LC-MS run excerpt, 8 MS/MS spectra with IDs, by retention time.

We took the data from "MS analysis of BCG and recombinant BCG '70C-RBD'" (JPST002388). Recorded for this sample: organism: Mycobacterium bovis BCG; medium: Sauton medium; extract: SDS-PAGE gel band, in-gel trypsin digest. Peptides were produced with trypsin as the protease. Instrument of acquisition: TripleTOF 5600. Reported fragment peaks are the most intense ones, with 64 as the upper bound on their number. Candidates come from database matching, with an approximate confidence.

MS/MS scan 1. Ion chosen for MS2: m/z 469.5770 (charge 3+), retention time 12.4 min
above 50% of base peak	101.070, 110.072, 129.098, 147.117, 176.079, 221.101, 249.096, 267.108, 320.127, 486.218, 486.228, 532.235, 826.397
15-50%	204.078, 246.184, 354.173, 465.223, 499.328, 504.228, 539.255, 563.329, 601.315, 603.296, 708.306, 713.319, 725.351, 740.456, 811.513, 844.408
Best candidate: EHAGHAQLM(+15.99)AVVK
Confidence in the match: 90%
Fragment matches: Imm-H at 110.072 | y(1) at 147.117 | y(2) at 246.184 | b(2)-18 at 249.096 | b(2) at 267.108 | y(5)-64 at 499.328 | b(5) at 532.235 | y(5) at 563.329 | b(7)-18 at 713.319 | y(8)-64 at 811.513 | b(8)-18 at 826.397 | b(8) at 844.408

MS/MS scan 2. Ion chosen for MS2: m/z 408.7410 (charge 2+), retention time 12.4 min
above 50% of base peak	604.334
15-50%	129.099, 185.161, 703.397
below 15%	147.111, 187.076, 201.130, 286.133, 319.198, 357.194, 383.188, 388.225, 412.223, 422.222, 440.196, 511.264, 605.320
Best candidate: IVGEVTAK
Confidence in the match: 90%
Fragment matches: y(1) at 147.111 | a(2) at 185.161 | y(3) at 319.198 | y(6) at 604.334 | y(7) at 703.397

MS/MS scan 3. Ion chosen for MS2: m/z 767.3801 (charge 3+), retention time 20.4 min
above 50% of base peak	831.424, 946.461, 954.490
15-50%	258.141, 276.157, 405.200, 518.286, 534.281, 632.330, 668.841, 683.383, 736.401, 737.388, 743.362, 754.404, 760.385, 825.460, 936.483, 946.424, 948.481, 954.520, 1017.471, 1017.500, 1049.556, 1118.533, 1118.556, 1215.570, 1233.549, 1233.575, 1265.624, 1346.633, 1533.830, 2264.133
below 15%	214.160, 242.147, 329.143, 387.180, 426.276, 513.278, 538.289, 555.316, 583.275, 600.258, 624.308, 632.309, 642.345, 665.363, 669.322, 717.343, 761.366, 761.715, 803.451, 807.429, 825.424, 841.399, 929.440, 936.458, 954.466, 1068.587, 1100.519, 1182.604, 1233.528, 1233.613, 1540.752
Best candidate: QLIAEQAAEIDTADAQNLEEK
Confidence in the match: 99%
Fragment matches: b(2) at 242.147 | y(2)-18 at 258.141 | y(2) at 276.157 | y(3)-18 at 387.180 | y(3) at 405.200 | b(4) at 426.276 | y(4) at 518.286 | b(5)-17 at 538.289 | b(5) at 555.316 | y(5) at 632.330 | b(6)-18 at 665.363 | b(6) at 683.383 | b(7)-18 at 736.401 | b(7)-17 at 737.388 | y(6)-17 at 743.362 | b(7) at 754.404 | y(6) at 760.385 | precursor-18(3+) at 761.366 | precursor-17(3+) at 761.715 | b(8)-18 at 807.429 | b(8) at 825.460 | y(7) at 831.424 | y(8)-17 at 929.440 | b(9)-18 at 936.483 | y(8) at 946.461 | b(9) at 954.490 | y(9) at 1017.471 | b(10)-18 at 1049.556 | y(10)-18 at 1100.519 | y(10) at 1118.533 | b(11) at 1182.604 | y(11)-18 at 1215.570 | y(11) at 1233.549 | b(12)-18 at 1265.624 | y(12) at 1346.633 | b(15) at 1540.752

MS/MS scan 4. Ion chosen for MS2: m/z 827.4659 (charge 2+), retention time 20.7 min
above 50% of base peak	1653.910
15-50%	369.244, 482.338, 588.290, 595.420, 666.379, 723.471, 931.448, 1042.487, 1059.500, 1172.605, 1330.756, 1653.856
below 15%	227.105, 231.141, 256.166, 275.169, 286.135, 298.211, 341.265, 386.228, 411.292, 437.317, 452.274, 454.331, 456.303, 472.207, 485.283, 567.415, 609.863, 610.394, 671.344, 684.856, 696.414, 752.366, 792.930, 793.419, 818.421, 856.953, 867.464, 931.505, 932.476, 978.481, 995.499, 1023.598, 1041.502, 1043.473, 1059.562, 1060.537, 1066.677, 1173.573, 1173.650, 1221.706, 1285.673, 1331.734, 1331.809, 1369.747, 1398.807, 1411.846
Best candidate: IAALLIQPVM(+15.99)PESAGK
Confidence in the match: 90%
Fragment matches: b(3) at 256.166 | y(3) at 275.169 | int ALL at 298.211 | b(4) at 369.244 | int ALLI at 411.292 | b(5) at 482.338 | a(6) at 567.415 | y(6) at 588.290 | b(6) at 595.420 | b(7) at 723.471 | y(9) at 931.448 | y(10)-18 at 1041.502 | y(10)-17 at 1042.487 | y(10) at 1059.500 | y(11) at 1172.605 | y(12) at 1285.673 | precursor at 1653.910

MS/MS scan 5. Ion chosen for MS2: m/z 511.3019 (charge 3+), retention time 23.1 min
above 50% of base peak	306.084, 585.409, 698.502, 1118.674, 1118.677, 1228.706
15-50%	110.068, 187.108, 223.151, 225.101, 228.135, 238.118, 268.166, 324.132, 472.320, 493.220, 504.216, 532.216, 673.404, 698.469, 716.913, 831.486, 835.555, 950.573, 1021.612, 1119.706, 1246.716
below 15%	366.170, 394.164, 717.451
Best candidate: VSVQPADHILAILR
Confidence in the match: 99%
Fragment matches: b(2) at 187.108 | int VQ at 228.135 | b(3)-18 at 268.166 | int ADH at 324.132 | y(4) at 472.320 | y(5) at 585.409 | y(12)(2+) at 673.404 | y(6) at 698.502 | y(13)(2+) at 716.913 | y(7) at 835.555 | y(8) at 950.573 | y(9) at 1021.612 | y(10) at 1118.674 | y(11)-18 at 1228.706 | y(11) at 1246.716

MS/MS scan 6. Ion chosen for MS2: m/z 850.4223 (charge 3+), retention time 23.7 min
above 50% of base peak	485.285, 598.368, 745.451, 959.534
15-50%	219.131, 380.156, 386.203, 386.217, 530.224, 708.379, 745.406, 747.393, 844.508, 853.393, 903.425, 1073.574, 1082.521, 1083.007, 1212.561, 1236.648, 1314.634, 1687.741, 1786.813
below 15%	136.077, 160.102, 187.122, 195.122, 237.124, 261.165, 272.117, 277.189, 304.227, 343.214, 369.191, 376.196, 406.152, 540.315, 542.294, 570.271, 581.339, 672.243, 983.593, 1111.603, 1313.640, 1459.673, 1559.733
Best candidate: FLDGHPPGYDLTYNDVFIVPNR
Confidence in the match: 90%
Fragment matches: Imm-Y at 136.077 | b(2) at 261.165 | y(3)-17 at 369.191 | b(3) at 376.196 | y(3) at 386.217 | y(4) at 485.285 | int PPGYD at 530.224 | b(5) at 570.271 | y(5)-17 at 581.339 | y(5) at 598.368 | y(6) at 745.451 | y(7) at 844.508 | b(15)(2+) at 853.393 | y(8) at 959.534 | y(9) at 1073.574 | b(19)(2+) at 1082.521 | b(11) at 1212.561 | y(10) at 1236.648 | b(12) at 1313.640 | b(15)-18 at 1687.741 | b(16)-18 at 1786.813

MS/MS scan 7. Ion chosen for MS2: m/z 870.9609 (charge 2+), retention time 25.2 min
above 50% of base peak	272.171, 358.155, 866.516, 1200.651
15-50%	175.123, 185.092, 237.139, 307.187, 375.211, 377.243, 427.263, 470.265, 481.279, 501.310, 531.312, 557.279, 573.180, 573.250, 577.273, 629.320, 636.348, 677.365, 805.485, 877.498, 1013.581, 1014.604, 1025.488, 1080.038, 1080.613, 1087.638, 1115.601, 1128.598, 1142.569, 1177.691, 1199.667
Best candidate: LDELAADFPAVVLDPR
Confidence in the match: 90%
Fragment matches: y(2) at 272.171 | b(3) at 358.155 | y(8) at 866.516 | y(9) at 1013.581 | b(10)-18 at 1025.488 | y(10) at 1128.598 | b(11) at 1142.569

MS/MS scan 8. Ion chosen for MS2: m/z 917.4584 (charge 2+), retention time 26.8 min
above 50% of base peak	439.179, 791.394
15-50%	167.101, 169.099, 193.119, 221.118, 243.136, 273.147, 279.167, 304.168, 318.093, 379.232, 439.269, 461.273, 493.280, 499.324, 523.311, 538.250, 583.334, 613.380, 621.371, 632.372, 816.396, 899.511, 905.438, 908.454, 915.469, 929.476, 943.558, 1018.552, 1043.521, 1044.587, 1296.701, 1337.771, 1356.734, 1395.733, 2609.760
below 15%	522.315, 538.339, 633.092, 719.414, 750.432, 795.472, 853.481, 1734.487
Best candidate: QSFDPAGILNPGVVFGDT
Confidence in the match: 90%
Fragment matches: int VFG at 304.168 | y(4) at 439.179 | y(5) at 538.250 | y(8) at 791.394 | b(8) at 816.396 | y(9) at 905.438 | precursor-18(2+) at 908.454 | b(9) at 929.476 | b(10) at 1043.521 | y(14) at 1356.734 | b(14) at 1395.733